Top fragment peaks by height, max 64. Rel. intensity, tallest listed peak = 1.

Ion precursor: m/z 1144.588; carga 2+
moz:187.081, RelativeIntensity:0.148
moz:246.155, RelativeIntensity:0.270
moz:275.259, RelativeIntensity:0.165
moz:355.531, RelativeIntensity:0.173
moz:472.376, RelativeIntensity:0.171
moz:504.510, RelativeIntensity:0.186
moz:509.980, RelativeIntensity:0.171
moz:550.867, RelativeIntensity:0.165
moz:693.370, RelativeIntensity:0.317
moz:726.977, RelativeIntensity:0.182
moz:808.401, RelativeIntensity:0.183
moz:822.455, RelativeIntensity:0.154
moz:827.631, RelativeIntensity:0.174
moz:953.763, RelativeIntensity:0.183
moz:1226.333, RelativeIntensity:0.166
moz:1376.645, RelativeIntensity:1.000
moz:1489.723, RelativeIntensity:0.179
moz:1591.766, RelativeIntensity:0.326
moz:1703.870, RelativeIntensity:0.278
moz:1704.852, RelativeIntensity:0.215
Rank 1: IGVESVITLPGADLDDYVQAGR (about even)
What each peak is: 693.370 y6; 808.401 y7; 1376.645 y13; 1489.723 y14; 1703.870 y16

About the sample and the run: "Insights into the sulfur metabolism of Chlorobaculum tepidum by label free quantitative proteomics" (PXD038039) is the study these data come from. The sample was obtained from Chlorobaculum tepidum TLS. Sample details: material: whole cell lysate; time: 40 hours post incubation. Proteolysis: trypsin. Fragmentation was carried out by HCD.